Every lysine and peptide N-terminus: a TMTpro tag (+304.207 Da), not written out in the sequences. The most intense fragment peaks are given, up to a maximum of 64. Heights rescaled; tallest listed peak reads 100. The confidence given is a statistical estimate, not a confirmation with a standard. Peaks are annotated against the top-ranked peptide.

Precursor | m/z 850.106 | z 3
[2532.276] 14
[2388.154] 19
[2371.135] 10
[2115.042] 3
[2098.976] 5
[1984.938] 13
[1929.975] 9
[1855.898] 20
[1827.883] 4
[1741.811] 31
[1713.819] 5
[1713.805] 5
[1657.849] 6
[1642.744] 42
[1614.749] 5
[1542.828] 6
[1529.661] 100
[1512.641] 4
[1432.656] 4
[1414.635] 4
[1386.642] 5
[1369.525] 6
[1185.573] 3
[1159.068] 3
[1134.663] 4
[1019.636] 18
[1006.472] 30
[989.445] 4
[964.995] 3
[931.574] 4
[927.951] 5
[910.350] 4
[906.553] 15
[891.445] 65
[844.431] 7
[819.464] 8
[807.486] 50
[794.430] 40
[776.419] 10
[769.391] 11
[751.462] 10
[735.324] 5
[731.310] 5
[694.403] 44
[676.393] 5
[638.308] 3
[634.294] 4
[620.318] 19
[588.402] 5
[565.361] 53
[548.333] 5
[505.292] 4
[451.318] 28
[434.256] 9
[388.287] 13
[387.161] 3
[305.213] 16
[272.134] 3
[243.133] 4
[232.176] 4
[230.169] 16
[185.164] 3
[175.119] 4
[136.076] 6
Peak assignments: 136.08 imm. Y | 243.13 int LE | 272.13 int DR | 305.21 whole tag | 387.16 int DRN[Deamidated] | 434.26 b1 | 451.32 y1 | 505.29 b2 | 548.33 y2-NH3 | 565.36 y2 | 620.32 b3 | 676.39 y3-H2O | 694.40 y3 | 776.42 b4 | 807.49 y4 | 844.43 precursor-NH3^3 | 891.45 b5 | 906.55 y5 | 927.95 b14^2 | 965.00 y14^2 | 989.45 b6-NH3 | 1006.47 b6 | 1019.64 y6 | 1134.66 y7 | 1386.64 a10 | 1414.64 b10 | 1512.64 b11-NH3 | 1529.66 b11 | 1542.83 y11 | 1614.75 a12 | 1642.74 b12 | 1657.85 y12 | 1713.82 a13 | 1741.81 b13 | 2115.04 y16
Best candidate: EADRN[Deamidated]DSGTYDLVLENK (0.99)
PTMs: deamidation on N5 | Molecular formula: C96[13C]14H176N24[15N]4O40 | Theoretical neutral mass: 2547.2950 Da | Matched intensity: 71% | Bonds covered: 13 of 16 | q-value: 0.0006 | Organism: Mus musculus | Neutral mass: 2547.296 Da

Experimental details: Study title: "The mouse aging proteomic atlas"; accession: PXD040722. Biological source: Mus musculus. Sample details: strain: C57BL/6J; genotype: wild type; mixed in run: ages 6, 15, 24 and 30 months. The peptides come from proteins digested with trypsin. Instrument: Orbitrap Fusion Lumos.